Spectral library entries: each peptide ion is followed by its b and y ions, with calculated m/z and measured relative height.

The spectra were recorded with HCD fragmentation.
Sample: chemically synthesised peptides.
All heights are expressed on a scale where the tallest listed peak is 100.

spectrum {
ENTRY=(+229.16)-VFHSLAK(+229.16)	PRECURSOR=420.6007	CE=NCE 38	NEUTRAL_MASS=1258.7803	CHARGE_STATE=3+
Peak m/z	Relative intensity	annotation
307.187	37	b3²⁺
329.239	49	b1
350.703	23	b4²⁺
376.276	41	y1
392.748	2	y5²⁺
407.245	1	b5²⁺
447.313	82	y2
476.307	100	b2
560.397	21	y3
613.366	7	b3
647.429	17	y4
700.398	2	b4
}

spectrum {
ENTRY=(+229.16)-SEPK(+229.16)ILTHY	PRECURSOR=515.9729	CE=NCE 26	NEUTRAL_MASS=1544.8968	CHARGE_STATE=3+
Peak m/z	Relative intensity	annotation
182.081	4	y1
319.140	25	y2
420.188	9	y3
450.781	14	b4²⁺
507.323	28	b5²⁺
533.272	3	y4
550.837	3	y7²⁺
563.865	41	b6²⁺
614.389	100	b7²⁺
682.919	8	b8²⁺
}

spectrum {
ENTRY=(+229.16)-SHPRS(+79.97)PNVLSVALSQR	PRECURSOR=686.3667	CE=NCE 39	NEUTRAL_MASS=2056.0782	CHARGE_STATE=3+
Peak m/z	Relative intensity	annotation
175.119	81	y1
227.634	4	b2²⁺
303.178	10	y2
317.202	36	b1
354.211	52	b4²⁺
380.719	8	y7²⁺
390.210	15	y3
437.261	4	y8²⁺
437.710	3	b5²⁺
454.261	100	b2
503.294	28	y4
543.258	13	b7²⁺
543.817	5	y10²⁺
551.314	5	b3
574.331	30	y5
592.343	6	y11²⁺
592.792	15	b8²⁺
649.334	11	b9²⁺
673.399	17	y6
707.415	3	b4
760.431	52	y7
777.903	6	b12²⁺
802.419	3	y14²⁺
834.445	2	b13²⁺
873.515	36	y8
972.584	11	y9
1086.627	4	y10
1183.679	44	y11
}